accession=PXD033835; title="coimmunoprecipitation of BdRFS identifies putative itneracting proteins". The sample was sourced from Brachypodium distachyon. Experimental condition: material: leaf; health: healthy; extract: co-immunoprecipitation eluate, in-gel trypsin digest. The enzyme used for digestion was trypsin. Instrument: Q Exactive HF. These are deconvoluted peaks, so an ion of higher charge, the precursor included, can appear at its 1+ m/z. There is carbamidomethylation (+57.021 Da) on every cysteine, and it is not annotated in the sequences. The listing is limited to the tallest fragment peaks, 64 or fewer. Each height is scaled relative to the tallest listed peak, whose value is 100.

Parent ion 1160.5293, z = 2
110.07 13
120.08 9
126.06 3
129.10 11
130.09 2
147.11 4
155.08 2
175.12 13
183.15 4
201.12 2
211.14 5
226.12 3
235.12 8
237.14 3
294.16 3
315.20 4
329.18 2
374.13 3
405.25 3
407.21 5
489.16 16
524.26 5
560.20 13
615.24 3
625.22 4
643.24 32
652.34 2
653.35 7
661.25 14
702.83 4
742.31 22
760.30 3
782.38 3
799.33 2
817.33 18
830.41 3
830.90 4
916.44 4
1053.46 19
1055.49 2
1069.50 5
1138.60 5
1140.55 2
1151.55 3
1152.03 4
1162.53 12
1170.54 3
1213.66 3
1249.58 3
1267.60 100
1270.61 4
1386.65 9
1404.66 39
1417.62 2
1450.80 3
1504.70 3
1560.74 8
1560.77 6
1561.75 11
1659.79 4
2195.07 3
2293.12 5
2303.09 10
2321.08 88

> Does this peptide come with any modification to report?
Yes, it bears cyclisation to pyroglutamate on the N-terminus.

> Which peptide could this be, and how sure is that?
[Gln->pyro-Glu]-QDFDATVGVHPTSAEEFVTMR (confidence 99%)

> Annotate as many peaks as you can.
110.07 is imm(H) | 120.08 is imm(F) | 175.12 is y1 | 201.12 is internal TV | 235.12 is internal HP | 237.14 is internal VH | 294.16 is internal GVH | 329.18 is internal ATVG | 374.13 is b3 | 407.21 is y3 | 489.16 is b4 | 560.20 is b5 | 643.24 is b6-H2O | 653.35 is y5 | 661.25 is b6 | 702.83 is y12++ | 742.31 is b7-H2O | 760.30 is b7 | 782.38 is y6 | 799.33 is b8-H2O | 817.33 is b8 | 830.41 is y15++ | 916.44 is y17++ | 1053.46 is b10 | 1069.50 is y9 | 1152.03 is precursor-NH3++ | 1170.54 is y10 | 1249.58 is y11-H2O | 1267.60 is y11 | 1386.65 is y12-H2O | 1404.66 is y12 | 1560.74 is y14 | 1561.75 is y14 13C | 1659.79 is y15

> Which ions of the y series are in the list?
y1, y3, y5, y6, y9, y10, y11, y12, y14, y15 and y17.

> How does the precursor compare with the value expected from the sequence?
Calculated m/z 1160.5312 implies an error of -1.6 ppm.

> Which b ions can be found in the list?
b3, b4, b5, b6, b7, b8 and b10.

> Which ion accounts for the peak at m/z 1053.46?
The peak at m/z 1053.46 is the ion b10, which here means the first 10 residues (QDFDATVGVH), charge 1+.